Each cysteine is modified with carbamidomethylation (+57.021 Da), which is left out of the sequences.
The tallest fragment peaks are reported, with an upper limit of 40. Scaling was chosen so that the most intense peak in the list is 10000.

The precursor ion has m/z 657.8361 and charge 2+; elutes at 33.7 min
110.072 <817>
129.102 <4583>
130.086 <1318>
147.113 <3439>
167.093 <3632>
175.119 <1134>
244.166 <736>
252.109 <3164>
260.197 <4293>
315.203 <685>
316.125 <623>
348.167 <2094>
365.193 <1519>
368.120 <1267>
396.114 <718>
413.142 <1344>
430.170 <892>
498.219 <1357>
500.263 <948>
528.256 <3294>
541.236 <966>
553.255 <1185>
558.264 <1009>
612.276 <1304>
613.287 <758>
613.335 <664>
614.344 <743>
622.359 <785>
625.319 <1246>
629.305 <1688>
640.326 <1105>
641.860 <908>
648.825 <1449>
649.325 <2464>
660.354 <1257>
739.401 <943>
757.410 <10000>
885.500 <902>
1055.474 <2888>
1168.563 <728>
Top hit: SGNGNKPPSTDLK, probability 99%
Modified residues: none; Formula: C54H91N17O21; Calculated mass: 1313.6575 Da; Explained intensity: 57%; Bond coverage: 6 of 12; Source protein: Ras-related protein Rab-13 (RAB13, P51153); Measured neutral mass: 1313.658 Da; Stretches of unproven order: S1-G4, P8-D11
Fragment ions:
ion	m/z
y1-H2O	129.102
y1-NH3	130.086
y1	147.113
y2	260.197
b4	316.125
b5-NH3	413.142
b5	430.170
internal PPSTD	498.219
b6-NH3	541.236
b6	558.264
prec-H2O++	648.825
prec-NH3++	649.325
y6	660.354
y7-H2O	739.401
y7	757.410
y8	885.500
b11	1055.474
b12	1168.563

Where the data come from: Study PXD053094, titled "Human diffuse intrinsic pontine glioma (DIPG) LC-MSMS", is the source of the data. This sample is of Homo sapiens origin. Conditions of this sample: material: anti-Flag immunoprecipitate from whole-cell lysate; extract: Flag affinity pull-down, SDS-PAGE gel bands. Enzymatic digestion was performed using trypsin. MS2 spectra: HCD, acquired on Q Exactive HF.